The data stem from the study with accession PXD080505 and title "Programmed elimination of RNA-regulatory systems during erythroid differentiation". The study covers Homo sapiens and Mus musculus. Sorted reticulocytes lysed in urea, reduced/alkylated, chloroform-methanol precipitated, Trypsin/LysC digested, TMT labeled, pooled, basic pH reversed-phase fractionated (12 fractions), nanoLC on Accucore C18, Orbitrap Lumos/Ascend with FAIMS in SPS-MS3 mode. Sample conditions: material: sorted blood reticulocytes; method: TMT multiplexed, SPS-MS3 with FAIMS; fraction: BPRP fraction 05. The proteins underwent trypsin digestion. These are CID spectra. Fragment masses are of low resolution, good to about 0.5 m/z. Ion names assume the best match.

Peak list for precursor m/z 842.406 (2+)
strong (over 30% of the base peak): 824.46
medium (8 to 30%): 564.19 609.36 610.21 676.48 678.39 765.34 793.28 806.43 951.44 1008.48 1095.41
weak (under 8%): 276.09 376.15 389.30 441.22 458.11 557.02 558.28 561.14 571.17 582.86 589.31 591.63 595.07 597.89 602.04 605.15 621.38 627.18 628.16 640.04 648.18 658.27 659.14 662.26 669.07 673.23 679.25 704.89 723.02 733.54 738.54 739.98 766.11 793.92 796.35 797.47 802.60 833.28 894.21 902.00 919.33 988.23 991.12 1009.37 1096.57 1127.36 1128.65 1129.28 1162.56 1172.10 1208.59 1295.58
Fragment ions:
376.15 → y1
678.39 → y4
765.34 → y5
951.44 → y7
1008.48 → y8
1095.41 → y9
1208.59 → y10
1295.58 → y11
704.89 → y12++
276.09 → b2
589.31 → b5
919.33 → b9
458.11 → b4-H2O
571.17 → b5-H2O
658.27 → b6-H2O
561.14 → a5
679.25 → y4 M+1
1009.37 → y8 M+1
1096.57 → y9 M+1
Top hit: C[+57.0215]DLSLSGGESSSQK[+229.1629]
Match confidence: firm
Modified residues: carbamidomethylation on C1 and a TMT 6/10/11-plex tag on K14
Calculated mass: 1682.7984 Da
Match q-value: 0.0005
Order not fixed by the main ion series: C1-D2, G8-E9, S11-Q13